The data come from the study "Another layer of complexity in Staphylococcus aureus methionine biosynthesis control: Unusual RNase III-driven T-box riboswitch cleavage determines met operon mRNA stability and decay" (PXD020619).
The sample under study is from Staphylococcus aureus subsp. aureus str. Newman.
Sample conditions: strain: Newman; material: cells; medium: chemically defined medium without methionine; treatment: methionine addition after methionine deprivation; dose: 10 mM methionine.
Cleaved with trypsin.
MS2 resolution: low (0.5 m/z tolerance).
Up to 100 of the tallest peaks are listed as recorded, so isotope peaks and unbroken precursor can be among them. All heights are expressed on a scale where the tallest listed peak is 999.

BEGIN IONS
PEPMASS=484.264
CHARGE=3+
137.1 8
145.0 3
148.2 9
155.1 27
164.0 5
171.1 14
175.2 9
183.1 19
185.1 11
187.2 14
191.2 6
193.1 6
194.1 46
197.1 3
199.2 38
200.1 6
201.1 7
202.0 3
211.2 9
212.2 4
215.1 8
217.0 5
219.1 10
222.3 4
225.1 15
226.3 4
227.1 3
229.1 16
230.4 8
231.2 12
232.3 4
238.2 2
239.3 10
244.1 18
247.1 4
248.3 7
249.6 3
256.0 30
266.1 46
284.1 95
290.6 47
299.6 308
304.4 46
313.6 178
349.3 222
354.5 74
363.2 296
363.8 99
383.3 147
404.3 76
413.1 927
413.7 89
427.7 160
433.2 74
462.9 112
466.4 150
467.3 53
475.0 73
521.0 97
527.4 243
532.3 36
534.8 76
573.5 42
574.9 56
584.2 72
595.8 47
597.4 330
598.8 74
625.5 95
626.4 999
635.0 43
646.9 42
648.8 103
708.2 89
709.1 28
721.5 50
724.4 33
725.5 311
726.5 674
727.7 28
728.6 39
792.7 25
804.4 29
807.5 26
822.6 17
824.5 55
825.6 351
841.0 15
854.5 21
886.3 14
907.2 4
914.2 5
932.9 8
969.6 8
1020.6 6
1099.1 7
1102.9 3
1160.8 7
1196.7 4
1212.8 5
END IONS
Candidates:
1. GK(+8.01)FDAVVEDVVEK(+8.01) (confident, 99%)
Modifications: a heavy SILAC label on K2 and a heavy SILAC label on K13
Formula: C52[13C]12H103N11[15N]4O22
Calculated monoisotopic mass: 1449.7686 Da
Cleavages seen: 8 of 12
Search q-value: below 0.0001
Protein's organism: Staphylococcus aureus
Precursor neutral mass: 1449.770 Da
Peak annotations: 155.1 [y1], 194.1 [b2], 266.1 [y2-H2O], 284.1 [y2], 299.6 [y5 2+], 313.6 [b6 2+], 363.2 [b7 2+], 383.3 [y3], 404.3 [y7-H2O 2+], 413.1 [y7 2+], 427.7 [b8 2+], 462.9 [y8 2+], 527.4 [b5], 534.8 [b10 2+], 597.4 [y5], 626.4 [b6], 648.8 [b12 2+], 725.5 [b7], 726.5 [y6], 807.5 [y7-H2O], 825.6 [y7], 854.5 [b8]